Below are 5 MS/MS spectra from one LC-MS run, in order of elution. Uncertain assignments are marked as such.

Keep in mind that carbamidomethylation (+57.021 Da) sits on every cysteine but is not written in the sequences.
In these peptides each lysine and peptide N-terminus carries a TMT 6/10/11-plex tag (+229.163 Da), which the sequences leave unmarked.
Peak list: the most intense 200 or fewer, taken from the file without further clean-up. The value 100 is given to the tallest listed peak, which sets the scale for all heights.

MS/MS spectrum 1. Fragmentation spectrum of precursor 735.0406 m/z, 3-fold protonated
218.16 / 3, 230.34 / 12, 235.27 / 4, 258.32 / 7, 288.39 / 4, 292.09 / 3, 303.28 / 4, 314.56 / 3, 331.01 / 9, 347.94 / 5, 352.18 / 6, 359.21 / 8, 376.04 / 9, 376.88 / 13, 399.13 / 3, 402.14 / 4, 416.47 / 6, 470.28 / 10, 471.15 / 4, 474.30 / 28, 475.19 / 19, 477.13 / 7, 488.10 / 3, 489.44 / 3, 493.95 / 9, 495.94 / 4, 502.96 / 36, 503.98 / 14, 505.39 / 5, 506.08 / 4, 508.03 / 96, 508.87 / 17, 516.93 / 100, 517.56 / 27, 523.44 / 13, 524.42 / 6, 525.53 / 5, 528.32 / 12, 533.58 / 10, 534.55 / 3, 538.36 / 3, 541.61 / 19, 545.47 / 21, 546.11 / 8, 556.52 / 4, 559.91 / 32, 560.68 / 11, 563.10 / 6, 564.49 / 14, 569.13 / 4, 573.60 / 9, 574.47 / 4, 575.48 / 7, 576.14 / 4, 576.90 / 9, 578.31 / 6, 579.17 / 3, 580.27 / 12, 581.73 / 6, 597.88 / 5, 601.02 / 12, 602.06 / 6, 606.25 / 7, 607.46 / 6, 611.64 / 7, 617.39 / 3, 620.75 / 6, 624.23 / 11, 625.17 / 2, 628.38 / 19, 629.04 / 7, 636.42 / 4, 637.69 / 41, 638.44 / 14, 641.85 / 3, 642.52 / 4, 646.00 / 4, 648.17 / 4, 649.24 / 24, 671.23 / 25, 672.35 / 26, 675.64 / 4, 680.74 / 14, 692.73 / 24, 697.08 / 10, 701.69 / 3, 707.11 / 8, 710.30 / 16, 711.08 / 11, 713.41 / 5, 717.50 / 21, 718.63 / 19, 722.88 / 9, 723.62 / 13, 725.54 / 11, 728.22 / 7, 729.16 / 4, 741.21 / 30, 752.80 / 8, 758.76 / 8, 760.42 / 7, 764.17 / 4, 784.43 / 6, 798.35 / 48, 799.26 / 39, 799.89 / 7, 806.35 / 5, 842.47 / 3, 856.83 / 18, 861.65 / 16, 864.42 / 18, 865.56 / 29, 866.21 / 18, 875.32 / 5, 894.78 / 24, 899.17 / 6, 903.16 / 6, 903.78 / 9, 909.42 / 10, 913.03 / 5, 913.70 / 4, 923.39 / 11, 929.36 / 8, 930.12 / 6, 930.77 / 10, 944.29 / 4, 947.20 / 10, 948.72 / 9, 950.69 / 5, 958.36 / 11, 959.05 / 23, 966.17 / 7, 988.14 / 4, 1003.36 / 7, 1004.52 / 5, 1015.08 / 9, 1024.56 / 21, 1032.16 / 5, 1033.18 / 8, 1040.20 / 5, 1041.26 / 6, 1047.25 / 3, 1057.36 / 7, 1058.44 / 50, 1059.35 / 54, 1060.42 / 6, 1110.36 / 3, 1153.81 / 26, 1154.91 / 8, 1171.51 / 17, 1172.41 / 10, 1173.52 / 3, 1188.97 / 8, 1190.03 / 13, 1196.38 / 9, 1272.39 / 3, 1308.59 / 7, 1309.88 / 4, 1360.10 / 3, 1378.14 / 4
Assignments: none made
Top hit: no peptide assigned

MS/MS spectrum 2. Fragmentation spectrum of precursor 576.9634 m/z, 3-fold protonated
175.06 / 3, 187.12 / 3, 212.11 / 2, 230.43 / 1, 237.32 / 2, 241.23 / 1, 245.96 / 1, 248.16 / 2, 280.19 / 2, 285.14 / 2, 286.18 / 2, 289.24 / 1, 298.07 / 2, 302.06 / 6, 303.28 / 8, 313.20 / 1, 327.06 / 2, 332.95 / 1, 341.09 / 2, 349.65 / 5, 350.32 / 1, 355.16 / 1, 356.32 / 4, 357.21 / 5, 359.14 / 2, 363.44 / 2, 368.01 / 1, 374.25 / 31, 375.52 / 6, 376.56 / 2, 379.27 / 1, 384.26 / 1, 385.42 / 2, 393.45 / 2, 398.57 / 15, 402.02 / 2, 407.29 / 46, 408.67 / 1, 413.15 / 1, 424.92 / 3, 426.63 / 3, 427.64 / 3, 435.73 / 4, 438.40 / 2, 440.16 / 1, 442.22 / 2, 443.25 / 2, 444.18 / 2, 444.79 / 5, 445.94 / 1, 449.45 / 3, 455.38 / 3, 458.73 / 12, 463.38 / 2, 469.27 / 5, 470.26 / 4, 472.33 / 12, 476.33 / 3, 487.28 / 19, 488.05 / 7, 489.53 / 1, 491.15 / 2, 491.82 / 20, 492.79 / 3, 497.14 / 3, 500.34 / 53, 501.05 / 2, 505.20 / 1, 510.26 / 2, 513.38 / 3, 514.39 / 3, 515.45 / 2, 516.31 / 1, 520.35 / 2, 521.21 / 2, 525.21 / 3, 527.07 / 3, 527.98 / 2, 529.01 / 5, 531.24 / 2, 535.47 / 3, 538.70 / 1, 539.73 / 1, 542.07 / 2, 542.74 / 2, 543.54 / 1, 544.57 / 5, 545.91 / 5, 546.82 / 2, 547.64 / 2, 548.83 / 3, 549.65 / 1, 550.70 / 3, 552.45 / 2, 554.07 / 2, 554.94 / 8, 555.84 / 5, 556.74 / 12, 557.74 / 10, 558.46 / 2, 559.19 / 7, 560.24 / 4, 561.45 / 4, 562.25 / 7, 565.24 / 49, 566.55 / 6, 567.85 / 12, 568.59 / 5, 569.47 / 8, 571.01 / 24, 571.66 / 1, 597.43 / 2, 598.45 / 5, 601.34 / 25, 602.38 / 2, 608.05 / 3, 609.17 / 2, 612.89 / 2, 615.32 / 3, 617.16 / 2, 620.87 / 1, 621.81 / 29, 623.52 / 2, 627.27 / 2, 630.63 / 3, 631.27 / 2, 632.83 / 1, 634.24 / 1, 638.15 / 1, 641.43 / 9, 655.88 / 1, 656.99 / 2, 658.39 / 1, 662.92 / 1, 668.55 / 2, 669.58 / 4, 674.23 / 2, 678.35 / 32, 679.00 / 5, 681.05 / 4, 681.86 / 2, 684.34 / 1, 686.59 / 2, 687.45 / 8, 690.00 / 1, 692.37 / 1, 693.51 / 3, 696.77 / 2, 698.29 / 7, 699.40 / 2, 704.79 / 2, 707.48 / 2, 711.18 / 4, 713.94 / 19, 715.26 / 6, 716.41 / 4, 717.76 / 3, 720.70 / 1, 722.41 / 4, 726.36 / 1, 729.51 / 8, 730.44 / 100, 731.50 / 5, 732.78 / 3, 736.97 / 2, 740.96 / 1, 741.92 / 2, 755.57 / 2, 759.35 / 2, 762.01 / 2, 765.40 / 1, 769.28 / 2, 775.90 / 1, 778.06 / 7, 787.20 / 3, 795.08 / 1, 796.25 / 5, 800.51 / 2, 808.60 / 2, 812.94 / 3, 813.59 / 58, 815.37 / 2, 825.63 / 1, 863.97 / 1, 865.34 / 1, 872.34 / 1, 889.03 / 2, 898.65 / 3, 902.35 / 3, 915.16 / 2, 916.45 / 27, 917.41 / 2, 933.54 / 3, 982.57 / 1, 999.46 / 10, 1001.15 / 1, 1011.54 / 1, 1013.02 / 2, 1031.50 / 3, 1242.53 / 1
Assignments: 175.06 [y1 +R] | 303.28 [y2 +Q] | 374.25 [y3 +A] | 487.28 [y4 +L] | 615.32 [y5 +Q] | 813.59 [y7 +DT[-18.0106]] | 407.29 [y7 2+] | 999.46 [y8 +W] | 500.34 [y8 2+] | 565.24 [y9 2+ +E] | 472.33 [b2 +EL] | 601.34 [b3 +E] | 730.44 [b4 +E] | 916.45 [b5 +W] | 458.73 [b5 2+] | 1031.50 [b6 +D] | 621.81 [b8 2+ +T[-18.0106]Q] | 678.35 [b9 2+ +L] | 713.94 [b10 2+ +A] | 571.01 [parent-H2O 3+] | 602.38 [b3 M+1] | 731.50 [b4 M+1] | 917.41 [b5 M+1]
Top hit: ELEEWDT[-18.0106]QLAQR (confidence 85%)
Modified residues: dehydration on T7 | Theoretical neutral mass: 1727.8682 Da | Explained intensity: 52% | Backbone bonds with an ion: 10 of 11 | Residues whose order the peaks leave open: E1-L2

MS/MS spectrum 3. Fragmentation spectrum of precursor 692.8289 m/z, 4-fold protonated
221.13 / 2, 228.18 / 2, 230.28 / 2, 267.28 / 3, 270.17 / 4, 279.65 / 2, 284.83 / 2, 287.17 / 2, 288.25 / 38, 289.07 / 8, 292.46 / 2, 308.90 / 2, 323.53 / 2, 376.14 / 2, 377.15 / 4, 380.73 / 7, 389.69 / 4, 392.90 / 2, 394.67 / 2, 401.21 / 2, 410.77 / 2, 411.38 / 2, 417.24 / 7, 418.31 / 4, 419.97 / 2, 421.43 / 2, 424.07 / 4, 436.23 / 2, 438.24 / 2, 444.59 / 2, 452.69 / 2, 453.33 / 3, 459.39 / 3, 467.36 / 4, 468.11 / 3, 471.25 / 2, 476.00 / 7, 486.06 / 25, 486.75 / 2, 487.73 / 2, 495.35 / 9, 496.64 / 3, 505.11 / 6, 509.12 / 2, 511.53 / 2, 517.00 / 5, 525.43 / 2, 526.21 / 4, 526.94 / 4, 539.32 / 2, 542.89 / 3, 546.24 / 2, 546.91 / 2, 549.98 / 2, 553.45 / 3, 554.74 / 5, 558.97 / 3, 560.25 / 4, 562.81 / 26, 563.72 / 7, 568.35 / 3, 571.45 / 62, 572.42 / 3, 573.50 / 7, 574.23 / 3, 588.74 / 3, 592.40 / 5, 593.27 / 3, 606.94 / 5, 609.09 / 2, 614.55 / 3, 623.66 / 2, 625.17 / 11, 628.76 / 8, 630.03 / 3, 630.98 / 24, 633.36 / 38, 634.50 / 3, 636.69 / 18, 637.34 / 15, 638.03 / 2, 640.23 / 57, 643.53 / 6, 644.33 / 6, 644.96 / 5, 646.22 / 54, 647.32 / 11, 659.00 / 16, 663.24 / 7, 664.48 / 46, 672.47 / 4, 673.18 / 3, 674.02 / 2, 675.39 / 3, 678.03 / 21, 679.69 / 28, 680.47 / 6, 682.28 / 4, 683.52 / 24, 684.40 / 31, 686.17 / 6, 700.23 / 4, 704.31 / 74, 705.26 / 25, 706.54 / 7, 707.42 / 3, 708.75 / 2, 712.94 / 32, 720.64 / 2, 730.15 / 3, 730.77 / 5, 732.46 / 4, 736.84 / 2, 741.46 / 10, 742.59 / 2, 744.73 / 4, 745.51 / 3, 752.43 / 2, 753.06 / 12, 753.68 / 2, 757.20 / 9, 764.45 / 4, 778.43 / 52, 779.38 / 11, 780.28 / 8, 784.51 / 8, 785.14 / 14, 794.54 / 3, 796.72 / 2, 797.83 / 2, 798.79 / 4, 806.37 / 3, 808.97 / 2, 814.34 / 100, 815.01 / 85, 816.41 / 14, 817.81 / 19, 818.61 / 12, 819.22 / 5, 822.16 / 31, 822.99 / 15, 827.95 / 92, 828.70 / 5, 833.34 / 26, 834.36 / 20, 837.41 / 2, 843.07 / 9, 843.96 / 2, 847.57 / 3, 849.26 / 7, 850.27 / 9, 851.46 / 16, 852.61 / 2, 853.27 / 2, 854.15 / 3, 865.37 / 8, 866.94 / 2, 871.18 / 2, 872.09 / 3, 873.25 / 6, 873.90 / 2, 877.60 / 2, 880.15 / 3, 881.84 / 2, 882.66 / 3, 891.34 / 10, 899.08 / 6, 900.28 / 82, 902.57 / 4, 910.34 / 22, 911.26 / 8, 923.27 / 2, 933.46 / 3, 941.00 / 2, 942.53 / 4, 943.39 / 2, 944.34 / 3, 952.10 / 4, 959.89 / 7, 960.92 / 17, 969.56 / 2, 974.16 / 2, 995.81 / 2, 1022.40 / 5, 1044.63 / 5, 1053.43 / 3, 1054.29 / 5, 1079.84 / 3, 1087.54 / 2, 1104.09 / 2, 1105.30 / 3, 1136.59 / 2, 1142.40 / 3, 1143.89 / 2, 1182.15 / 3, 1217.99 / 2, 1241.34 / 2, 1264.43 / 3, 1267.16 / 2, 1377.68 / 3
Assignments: none made
Top hit: unknown

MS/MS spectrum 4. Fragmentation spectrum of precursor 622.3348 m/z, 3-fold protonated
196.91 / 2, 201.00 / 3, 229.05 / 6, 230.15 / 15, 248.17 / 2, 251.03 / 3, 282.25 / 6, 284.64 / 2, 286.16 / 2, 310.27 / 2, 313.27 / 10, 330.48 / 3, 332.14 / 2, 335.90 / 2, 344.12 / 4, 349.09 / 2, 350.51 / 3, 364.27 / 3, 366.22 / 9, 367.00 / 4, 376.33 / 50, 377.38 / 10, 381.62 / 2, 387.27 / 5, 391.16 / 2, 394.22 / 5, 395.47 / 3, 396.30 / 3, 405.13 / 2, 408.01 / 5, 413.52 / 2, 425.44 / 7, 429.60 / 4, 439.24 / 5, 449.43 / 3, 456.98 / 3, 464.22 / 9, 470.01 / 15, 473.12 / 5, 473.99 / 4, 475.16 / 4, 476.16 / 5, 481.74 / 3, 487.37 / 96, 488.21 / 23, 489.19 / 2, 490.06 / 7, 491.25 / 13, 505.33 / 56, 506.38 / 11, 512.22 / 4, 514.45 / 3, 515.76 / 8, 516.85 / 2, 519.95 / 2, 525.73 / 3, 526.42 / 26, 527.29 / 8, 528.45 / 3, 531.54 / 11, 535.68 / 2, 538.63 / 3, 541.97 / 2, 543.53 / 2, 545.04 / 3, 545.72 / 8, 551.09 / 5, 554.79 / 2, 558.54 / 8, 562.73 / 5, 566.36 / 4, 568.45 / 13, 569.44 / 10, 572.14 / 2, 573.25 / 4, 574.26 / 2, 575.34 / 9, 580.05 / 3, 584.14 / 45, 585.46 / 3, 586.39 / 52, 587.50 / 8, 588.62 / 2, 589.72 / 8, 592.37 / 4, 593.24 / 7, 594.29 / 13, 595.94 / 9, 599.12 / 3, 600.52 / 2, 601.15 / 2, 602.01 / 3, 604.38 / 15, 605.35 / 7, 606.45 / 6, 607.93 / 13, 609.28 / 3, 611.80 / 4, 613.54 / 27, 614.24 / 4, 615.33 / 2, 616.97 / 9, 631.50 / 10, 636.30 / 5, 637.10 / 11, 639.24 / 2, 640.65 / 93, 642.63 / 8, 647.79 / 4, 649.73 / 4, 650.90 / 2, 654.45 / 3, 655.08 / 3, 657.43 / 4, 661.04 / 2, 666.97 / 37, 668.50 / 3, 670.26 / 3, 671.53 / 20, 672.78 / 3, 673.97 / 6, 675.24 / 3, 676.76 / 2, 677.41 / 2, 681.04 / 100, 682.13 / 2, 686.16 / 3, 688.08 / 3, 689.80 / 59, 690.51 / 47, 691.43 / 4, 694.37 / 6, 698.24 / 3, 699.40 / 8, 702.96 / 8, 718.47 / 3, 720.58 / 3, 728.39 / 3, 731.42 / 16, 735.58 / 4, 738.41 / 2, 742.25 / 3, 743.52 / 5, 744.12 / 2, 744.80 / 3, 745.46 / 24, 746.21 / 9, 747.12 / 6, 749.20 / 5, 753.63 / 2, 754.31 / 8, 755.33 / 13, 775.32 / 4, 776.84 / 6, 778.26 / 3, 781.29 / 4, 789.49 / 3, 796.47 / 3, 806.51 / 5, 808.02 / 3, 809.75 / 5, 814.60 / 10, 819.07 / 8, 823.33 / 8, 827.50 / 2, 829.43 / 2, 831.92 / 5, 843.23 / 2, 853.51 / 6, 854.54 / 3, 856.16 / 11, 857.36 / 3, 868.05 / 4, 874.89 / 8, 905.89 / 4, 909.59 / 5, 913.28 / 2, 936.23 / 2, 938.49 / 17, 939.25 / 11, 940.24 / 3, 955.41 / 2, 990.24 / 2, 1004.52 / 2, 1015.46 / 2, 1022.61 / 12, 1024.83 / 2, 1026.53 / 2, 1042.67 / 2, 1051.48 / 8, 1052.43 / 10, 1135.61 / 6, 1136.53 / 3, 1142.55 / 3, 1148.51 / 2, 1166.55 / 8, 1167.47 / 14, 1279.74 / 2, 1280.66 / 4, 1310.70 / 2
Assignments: none made
Top hit: not identified

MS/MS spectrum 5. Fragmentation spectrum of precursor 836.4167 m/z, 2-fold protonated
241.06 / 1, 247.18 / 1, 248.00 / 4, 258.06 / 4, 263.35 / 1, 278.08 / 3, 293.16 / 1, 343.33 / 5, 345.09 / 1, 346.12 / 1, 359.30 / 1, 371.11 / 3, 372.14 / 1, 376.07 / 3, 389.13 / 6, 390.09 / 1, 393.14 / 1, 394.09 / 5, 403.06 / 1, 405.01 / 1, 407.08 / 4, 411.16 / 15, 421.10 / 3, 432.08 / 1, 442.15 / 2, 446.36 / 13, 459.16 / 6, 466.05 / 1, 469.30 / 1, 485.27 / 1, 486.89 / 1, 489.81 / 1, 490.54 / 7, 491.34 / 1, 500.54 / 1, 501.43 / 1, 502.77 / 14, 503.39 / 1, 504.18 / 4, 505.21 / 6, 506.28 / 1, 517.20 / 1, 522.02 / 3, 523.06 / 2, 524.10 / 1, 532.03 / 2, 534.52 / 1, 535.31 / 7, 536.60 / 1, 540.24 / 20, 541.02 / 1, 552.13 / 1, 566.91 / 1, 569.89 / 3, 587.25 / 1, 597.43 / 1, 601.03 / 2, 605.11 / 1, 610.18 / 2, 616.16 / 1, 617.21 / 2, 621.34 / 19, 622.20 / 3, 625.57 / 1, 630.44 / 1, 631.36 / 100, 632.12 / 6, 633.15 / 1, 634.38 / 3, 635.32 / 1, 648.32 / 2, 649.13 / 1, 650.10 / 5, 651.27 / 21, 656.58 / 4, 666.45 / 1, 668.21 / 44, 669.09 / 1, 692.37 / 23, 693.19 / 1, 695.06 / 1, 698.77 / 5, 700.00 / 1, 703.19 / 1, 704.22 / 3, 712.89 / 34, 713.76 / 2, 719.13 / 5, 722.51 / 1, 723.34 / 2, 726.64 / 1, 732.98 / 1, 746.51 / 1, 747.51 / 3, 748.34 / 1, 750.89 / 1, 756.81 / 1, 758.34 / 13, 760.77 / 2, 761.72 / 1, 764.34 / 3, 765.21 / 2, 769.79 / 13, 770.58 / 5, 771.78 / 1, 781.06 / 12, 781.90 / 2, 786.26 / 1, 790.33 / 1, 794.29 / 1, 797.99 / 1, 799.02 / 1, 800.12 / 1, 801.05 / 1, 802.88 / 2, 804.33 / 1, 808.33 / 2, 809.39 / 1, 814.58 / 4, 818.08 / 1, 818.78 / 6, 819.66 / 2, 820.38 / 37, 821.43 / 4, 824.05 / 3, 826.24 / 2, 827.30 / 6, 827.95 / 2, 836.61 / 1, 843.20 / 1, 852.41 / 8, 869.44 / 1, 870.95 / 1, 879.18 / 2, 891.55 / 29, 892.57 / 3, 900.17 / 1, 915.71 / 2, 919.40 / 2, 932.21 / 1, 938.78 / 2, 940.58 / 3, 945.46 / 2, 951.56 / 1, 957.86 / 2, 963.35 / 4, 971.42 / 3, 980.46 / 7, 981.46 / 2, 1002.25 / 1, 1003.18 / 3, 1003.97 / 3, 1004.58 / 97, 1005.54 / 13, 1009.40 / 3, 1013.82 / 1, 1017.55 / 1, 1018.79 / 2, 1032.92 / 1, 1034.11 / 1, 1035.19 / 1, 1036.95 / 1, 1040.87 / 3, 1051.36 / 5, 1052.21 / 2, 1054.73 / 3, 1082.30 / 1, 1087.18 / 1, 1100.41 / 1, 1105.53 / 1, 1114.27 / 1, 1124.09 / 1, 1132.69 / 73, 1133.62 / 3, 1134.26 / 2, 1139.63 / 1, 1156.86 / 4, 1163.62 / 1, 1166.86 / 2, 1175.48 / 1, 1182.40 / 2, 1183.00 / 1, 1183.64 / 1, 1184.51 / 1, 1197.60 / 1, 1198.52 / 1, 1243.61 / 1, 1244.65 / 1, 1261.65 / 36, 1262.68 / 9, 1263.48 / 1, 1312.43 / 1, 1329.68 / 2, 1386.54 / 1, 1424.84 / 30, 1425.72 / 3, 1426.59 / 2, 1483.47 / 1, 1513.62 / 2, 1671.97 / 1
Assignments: 248.00 [y2 +NN[+0.9840]] | 411.16 [y3 +Y] | 540.24 [y4 +E] | 668.21 [y5 +Q] | 852.41 [y7 +AL] | 980.46 [y8 +Q] | 343.33 [b1 +L] | 621.34 [b3 +FM] | 692.37 [b4 +A] | 820.38 [b5 +Q] | 891.55 [b6 +A] | 1004.58 [b7 +L] | 1132.69 [b8 +Q] | 1261.65 [b9 +E] | 1424.84 [b10 +Y] | 394.09 [y3-NH3] | 651.27 [y5-NH3] | 764.34 [y6-NH3] | 963.35 [y8-NH3] | 622.20 [b3 M+1] | 669.09 [y5 M+1] | 693.19 [b4 M+1] | 765.21 [y6-NH3 M+1] | 821.43 [b5 M+1] | 892.57 [b6 M+1] | 981.46 [y8 M+1] | 1005.54 [b7 M+1] | 1133.62 [b8 M+1] | 1262.68 [b9 M+1] | 1425.72 [b10 M+1]
Top hit: LFMAQALQEYNN[+0.9840] (confidence 65%) / LFMAQALQEYN[+0.9840]N (confidence 35%)
These differ only in where the modification sits.

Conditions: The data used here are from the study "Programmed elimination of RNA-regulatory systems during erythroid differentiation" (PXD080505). Species listed for the study: Homo sapiens and Mus musculus. The study asks how the CTLH (GID) ubiquitin ligase complex, directed by YPEL5, eliminates RNA-regulatory proteins during late erythropoiesis. These runs are the 12 basic reversed-phase fractions of one TMT-multiplexed proteomics experiment on sorted blood reticulocytes, apparently comparing mice deficient in UBE2H or MAEA (CTLH pathway components) with controls. The sample: material: sorted blood reticulocytes; method: TMT multiplexed, SPS-MS3 with FAIMS; fraction: BPRP fraction 06. The sample was digested using trypsin. Precursor fragmentation: CID. Expect fragment mass errors of up to 0.5 m/z.